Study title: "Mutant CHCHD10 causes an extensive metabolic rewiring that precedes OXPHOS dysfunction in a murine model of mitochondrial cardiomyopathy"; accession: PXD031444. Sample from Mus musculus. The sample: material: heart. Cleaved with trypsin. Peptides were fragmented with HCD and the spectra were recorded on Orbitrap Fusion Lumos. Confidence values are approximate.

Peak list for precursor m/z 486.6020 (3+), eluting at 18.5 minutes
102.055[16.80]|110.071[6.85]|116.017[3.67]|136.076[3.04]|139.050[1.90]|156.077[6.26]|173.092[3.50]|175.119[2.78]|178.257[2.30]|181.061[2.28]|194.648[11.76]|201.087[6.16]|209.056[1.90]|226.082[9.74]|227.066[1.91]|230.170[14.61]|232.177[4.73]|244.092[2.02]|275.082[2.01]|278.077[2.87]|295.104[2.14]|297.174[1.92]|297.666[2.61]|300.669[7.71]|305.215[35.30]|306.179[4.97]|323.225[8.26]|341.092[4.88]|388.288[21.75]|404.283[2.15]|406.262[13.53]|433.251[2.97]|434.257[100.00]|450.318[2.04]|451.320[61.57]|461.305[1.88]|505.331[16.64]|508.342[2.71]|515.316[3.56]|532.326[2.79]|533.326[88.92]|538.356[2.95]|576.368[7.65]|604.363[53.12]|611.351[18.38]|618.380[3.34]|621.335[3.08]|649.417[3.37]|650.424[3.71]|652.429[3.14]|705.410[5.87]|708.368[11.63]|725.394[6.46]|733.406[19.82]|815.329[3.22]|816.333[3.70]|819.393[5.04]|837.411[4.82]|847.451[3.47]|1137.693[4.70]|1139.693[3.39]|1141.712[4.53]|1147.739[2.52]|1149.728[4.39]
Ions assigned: 451.320 (y1), 611.351 (y2), 306.179 (y2²⁺), 725.394 (y3), 434.257 (b1), 533.326 (b2), 604.363 (b3), 733.406 (b4), 847.451 (b5), 297.666 (y2-NH3²⁺), 708.368 (y3-NH3), 837.411 (y4-NH3), 515.316 (b2-H2O), 406.262 (a1), 505.331 (a2), 576.368 (a3), 705.410 (a4), 173.092 (internal AE-CO), 201.087 (internal AE), 226.082 (internal EN-H2O), 244.092 (internal EN), 275.082 (internal NC[+57.0215]), 102.055 (imm. E), 305.215 (intact tag)
Peptide call: [+304.2071]-EVAENC[+57.0215]K[+304.2071], probability 99%
Formula: C49[13C]14H106N12[15N]4O20S
Monoisotopic mass: 1456.7841 Da
Matched intensity: 74%
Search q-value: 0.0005
Protein's organism: Mus musculus
Order not fixed by the main ion series: none